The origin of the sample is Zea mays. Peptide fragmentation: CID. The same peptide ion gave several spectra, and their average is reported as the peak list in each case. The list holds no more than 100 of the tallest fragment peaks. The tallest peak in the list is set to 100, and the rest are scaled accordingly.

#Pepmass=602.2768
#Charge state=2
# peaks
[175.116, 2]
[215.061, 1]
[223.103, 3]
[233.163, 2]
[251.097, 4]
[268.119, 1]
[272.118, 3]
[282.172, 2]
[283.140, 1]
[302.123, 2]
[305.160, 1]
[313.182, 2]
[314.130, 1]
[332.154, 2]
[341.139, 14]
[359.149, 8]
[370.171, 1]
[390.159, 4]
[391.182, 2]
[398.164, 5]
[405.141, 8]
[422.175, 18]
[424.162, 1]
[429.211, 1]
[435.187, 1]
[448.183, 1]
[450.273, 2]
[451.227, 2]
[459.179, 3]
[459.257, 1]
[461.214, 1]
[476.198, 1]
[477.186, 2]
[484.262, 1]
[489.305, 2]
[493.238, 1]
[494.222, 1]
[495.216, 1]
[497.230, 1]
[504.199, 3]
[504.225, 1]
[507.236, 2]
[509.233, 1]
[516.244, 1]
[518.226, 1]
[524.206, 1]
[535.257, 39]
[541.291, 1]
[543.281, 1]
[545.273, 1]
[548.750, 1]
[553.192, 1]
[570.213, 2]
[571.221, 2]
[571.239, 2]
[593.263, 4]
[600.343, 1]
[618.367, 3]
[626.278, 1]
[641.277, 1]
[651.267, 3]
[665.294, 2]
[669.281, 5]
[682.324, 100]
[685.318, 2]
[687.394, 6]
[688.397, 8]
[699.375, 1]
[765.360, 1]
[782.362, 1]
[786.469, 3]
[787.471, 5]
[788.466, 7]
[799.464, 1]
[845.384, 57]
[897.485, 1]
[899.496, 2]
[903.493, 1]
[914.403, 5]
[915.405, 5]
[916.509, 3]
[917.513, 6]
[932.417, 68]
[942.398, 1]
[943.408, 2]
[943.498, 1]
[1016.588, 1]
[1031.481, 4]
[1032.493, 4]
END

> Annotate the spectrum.
175.116,y(1)
422.175,y(3)
535.257,y(4)
682.324,y(5)
845.384,y(6)
932.417,y(7)
1031.481,y(8)
516.244,y(8)^2+
272.118,b(3)
359.149,b(4)
669.281,b(6)
782.362,b(7)
518.226,y(4)-17
665.294,y(5)-17
914.403,y(7)-18
507.236,y(8)-18^2+
341.139,b(4)-18
504.199,b(5)-18
651.267,b(6)-18
641.277,a(6)
593.263,precursor-18^2+
223.103,internal SY-28
251.097,internal SY
398.164,internal SYF
497.230,internal VSYF
915.405,y(7)-18 isotope
1032.493,y(8) isotope

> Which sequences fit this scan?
{"GDVSYFIC(cam)SR": "99%"}